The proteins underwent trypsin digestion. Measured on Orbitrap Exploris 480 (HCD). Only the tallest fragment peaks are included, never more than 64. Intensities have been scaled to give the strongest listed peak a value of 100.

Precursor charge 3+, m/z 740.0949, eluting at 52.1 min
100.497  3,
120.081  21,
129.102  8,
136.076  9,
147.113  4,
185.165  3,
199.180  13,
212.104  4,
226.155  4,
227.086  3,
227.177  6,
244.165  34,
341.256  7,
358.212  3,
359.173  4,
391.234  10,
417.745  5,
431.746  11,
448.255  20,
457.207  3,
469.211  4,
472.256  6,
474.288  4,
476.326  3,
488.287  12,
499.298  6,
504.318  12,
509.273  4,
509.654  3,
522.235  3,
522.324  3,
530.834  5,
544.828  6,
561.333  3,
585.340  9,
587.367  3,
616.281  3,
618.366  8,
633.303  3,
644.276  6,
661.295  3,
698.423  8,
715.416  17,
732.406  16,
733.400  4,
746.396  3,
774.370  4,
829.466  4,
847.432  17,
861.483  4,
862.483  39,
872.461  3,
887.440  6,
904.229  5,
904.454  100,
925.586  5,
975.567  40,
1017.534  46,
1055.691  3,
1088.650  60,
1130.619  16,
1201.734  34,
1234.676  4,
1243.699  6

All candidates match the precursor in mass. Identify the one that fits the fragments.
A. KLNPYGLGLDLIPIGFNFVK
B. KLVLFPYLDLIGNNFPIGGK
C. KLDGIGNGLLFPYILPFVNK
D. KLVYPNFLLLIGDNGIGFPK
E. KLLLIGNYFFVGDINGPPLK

D. b and y ions matched in the spectrum: 1 for A, 4 for B, 1 for C, 25 for D and 1 for E.

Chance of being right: 99%
Assignments:
- 120.081: immonium F
- 129.102: y1-H2O
- 136.076: immonium Y
- 147.113: y1
- 199.180: internal LL-CO
- 212.104: internal PN
- 226.155: y2-H2O
- 227.177: internal LL
- 244.165: y2
- 341.256: b3
- 358.212: b6^2
- 359.173: internal PNF
- 391.234: y3
- 431.746: b7^2
- 448.255: y4
- 472.256: internal PNFL
- 476.326: a4
- 488.287: b8^2
- 504.318: b4
- 509.273: y10^2
- 522.235: internal YPNF
- 544.828: b9^2
- 561.333: y5
- 585.340: internal PNFLL
- 618.366: y6
- 698.423: internal PNFLLL
- 715.416: b6
- 732.406: y7
- 829.466: b15^2
- 847.432: y8
- 862.483: b7
- 904.454: y9
- 975.567: b8
- 1017.534: y10
- 1088.650: b9
- 1130.619: y11
- 1201.734: b10
- 1243.699: y12